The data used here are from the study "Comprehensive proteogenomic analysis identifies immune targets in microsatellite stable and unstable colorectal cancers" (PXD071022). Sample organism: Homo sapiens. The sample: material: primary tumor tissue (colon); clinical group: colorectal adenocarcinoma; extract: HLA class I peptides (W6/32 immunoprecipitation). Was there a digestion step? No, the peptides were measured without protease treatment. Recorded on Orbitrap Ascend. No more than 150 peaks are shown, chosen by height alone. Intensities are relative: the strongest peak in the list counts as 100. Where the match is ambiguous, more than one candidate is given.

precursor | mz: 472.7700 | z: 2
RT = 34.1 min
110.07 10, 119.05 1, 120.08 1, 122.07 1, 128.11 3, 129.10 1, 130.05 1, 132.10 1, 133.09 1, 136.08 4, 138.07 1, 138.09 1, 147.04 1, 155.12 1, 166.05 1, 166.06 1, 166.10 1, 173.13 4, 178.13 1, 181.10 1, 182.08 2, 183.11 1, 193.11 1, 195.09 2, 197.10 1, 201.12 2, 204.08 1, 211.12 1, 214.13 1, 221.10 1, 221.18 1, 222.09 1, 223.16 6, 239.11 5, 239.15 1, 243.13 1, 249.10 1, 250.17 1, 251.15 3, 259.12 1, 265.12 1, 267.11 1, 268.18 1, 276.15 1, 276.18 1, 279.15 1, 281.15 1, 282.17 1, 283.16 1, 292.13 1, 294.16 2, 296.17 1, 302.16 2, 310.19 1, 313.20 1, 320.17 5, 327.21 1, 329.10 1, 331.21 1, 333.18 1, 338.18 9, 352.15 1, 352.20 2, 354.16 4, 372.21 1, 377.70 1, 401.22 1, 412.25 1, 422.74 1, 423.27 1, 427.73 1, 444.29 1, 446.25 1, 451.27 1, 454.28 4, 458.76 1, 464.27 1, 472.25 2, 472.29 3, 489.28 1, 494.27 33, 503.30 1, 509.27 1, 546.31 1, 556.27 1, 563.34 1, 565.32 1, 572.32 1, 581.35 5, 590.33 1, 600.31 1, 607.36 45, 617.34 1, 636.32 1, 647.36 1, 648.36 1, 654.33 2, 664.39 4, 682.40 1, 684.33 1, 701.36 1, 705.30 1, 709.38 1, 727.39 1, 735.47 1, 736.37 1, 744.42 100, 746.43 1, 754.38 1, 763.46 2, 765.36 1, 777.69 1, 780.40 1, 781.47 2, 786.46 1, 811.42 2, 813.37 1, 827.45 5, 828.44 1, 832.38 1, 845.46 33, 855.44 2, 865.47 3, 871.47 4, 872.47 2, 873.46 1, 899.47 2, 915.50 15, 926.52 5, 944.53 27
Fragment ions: [(110.07, "Imm-H"), (136.08, "Imm-Y"), (173.13, "a2"), (182.08, "y1"), (183.11, "b2-18"), (201.12, "b2"), (211.12, "int. TH-28"), (214.13, "int. GR"), (221.10, "int. TH-18"), (223.16, "int. HI-28"), (239.11, "int. TH"), (251.15, "int. HI"), (281.15, "y2"), (310.19, "a3"), (313.20, "int. GRV"), (320.17, "b3-18"), (327.21, "int. IGR"), (338.18, "b3"), (352.20, "int. THI"), (423.27, "a4"), (451.27, "b4"), (464.27, "int. HIGR"), (494.27, "y4"), (590.33, "y5-17"), (607.36, "y5"), (647.36, "b6-17"), (648.36, "b6-17 isotope"), (664.39, "b6"), (727.39, "y6-17"), (735.47, "a7"), (744.42, "y6"), (746.43, "b7-17"), (763.46, "b7"), (827.45, "y7-18"), (828.44, "y7-17"), (845.46, "y7"), (944.53, "prec")]
Likeliest peptide: VTHIGRVY, very strong, 99%
Chemical formula: C43H69N13O11
Mass error: +1.6 ppm
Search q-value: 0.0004
Organism: Homo sapiens
Observed mass: 943.525 Da
Stretches of unproven order: G5-R6